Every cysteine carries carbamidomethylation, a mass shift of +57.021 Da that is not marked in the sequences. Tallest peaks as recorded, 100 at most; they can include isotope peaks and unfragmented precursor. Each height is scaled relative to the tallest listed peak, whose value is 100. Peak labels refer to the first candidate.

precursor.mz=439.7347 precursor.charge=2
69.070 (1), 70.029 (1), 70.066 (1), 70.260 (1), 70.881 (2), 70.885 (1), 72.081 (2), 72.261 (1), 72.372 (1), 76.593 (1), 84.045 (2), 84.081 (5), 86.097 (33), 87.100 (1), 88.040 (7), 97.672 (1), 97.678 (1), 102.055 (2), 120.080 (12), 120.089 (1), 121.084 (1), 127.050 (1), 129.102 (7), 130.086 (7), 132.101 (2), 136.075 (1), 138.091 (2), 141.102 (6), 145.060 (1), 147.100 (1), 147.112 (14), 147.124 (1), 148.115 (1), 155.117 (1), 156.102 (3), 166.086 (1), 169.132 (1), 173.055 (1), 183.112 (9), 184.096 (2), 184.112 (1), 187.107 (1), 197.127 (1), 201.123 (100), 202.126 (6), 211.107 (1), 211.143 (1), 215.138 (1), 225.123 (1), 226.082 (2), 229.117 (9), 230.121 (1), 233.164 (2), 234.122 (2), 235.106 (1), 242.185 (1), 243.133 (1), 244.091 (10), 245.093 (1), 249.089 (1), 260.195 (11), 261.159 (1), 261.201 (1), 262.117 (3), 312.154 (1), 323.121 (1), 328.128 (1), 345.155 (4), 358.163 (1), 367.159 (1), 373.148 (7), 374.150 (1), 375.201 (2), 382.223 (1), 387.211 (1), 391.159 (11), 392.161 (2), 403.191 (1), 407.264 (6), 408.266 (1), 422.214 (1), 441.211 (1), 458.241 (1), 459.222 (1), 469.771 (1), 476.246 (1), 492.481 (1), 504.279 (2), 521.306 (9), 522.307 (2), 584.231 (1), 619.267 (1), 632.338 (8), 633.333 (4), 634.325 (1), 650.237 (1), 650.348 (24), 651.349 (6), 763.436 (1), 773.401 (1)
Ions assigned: 147.112 (y1+); 260.195 (y2+); 407.264 (y3+); 521.306 (y4+); 261.159 (y4++); 650.348 (y5+); 763.436 (y6+); 382.223 (y6++); 229.117 (b2+); 358.163 (b3+); 619.267 (b5+); 129.102 (y1-H2O+); 130.086 (y1-NH3+); 242.185 (y2-H2O+); 504.279 (y4-NH3+); 211.107 (b2-H2O+); 88.040 (a1+); 201.123 (a2+); 215.138 (internal LQ[Deamidated]-CO); 234.122 (internal NF-CO); 243.133 (internal LQ[Deamidated]); 244.091 (internal Q[Deamidated]N); 262.117 (internal NF); 375.201 (internal NFL); 391.159 (internal Q[Deamidated]NF); 84.081 (imm K-NH3); 86.097 (imm L/I); 120.080 (imm F); 87.100 (imm L/I iso1); 121.084 (imm F iso1); 148.115 (y1+ iso1); 202.126 (a2+ iso1); 230.121 (b2+ iso1); 245.093 (internal Q[Deamidated]N iso1); 261.201 (y2+ iso1); 392.161 (internal Q[Deamidated]NF iso1); 408.266 (y3+ iso1); 522.307 (y4+ iso1); 651.349 (y5+ iso1)
Potential peptides: {"DLQ[Deamidated]NFLK": 0.95}
Formula: C40H63N9O13
Error: +0.4 ppm
Share of listed intensity explained: 77%
Bond coverage: 6 of 6
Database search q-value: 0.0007
From protein: Protein S100-A9 (S100A9, P06702)
Order not fixed by the main ion series: none

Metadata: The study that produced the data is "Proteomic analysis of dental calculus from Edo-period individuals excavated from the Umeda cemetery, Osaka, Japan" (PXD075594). Origin (species): Homo sapiens. Recorded for this sample: material: dental calculus (archaeological). The sample was digested using trypsin. Data were collected with HCD fragmentation on Q Exactive Plus.